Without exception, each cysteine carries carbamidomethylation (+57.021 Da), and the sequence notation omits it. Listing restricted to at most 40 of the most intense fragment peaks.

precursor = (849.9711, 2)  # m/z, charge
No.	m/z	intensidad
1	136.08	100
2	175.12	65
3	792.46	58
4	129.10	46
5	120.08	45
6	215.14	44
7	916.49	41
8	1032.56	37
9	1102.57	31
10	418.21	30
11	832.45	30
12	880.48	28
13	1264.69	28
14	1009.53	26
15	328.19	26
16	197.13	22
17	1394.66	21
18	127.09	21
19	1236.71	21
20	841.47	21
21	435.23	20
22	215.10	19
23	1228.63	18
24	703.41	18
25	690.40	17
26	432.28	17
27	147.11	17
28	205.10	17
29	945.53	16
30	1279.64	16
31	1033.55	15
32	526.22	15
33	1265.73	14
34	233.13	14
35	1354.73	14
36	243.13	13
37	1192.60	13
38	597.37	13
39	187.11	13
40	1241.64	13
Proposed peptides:
1. DVILRWPEGVVPYR (confidence 99%)
PTMs: none; Chemical formula: C80H123N21O20; Intensity explained: 55%; Protein: Metalloendopeptidase (DPMN_132826, A0A9D4FVU7); Residues: 126-139
Peaks accounted for: [(136.08, "immonium Y"), (175.12, "y1"), (187.11, "a2"), (197.13, "VP internal"), (215.10, "b2"), (328.19, "b3"), (418.21, "y3-NH3"), (435.23, "y3"), (597.37, "b5"), (690.40, "y6"), (792.46, "y13(2+)"), (841.47, "prec-NH3(2+)"), (916.49, "y8"), (1009.53, "b8"), (1102.57, "y9"), (1236.71, "a11"), (1241.64, "y10-NH3"), (1264.69, "b11"), (1354.73, "y11-NH3")]

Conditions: Taxon: Dreissena polymorpha. The digestion used trypsin. The instrument used was Q Exactive HF.